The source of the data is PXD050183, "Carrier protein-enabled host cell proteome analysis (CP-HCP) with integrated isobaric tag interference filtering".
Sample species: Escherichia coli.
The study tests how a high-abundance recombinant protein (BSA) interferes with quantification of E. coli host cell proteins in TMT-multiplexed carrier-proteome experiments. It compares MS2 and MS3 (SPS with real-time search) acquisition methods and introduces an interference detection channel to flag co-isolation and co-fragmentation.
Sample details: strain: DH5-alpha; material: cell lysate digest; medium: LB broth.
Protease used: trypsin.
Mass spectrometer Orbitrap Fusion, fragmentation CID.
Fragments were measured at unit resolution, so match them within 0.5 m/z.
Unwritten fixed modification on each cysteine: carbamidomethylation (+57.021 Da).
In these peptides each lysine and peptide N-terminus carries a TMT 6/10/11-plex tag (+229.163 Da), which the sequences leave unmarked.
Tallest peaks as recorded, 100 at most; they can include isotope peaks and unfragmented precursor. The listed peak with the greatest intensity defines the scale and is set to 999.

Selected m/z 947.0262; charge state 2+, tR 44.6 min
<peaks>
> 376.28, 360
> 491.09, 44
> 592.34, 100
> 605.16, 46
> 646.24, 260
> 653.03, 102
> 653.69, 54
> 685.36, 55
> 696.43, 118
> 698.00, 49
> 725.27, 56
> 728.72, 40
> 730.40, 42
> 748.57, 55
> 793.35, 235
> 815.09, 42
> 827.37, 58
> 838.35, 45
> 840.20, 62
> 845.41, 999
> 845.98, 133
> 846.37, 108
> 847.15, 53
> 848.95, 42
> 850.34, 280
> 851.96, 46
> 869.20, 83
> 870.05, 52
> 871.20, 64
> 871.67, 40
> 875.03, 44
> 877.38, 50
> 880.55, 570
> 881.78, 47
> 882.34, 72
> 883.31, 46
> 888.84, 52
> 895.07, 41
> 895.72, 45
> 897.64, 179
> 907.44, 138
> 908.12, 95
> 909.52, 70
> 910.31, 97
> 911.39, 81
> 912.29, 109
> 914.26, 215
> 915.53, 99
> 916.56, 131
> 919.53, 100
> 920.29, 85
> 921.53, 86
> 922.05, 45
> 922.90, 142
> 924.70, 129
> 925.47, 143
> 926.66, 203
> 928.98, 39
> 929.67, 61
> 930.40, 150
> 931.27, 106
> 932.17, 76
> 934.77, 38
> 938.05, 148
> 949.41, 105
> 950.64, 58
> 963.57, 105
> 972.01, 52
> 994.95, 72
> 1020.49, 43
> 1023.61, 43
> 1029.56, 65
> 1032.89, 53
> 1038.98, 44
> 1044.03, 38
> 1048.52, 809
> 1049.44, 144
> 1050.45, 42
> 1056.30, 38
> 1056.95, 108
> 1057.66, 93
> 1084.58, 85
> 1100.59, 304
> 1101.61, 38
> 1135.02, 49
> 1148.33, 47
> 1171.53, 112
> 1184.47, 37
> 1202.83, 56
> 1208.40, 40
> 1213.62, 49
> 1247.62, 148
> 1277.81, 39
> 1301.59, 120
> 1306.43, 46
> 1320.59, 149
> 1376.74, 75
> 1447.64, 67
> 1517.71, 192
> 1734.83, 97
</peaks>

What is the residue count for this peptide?
14 amino acid residues.

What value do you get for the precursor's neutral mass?
It comes to 1892.038 Da, via (m/z − 1.00728) × 2.

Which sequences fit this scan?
{"DTAEFGVVPGVTDK": "99%"}

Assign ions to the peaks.
376.28	y1+
491.09	y2+
592.34	y3+
845.41	y6+
1100.59	y9+
1247.62	y10+
1376.74	y11+
646.24	b4+
793.35	b5+
850.34	b6+
949.41	b7+
1048.52	b8+
1301.59	b11+
1517.71	b13+
730.40	y5-H2O+
827.37	y6-H2O+
1184.47	b10-H2O+
1020.49	a8+
938.05	parent-H2O++
1049.44	b8+ iso1
1101.61	y9+ iso1

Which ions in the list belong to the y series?
y1, y2, y3, y6, y9, y10 and y11.

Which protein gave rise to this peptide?
Anaerobic ribonucleoside-triphosphate reductase (nrdD, P28903), residues 557 to 570.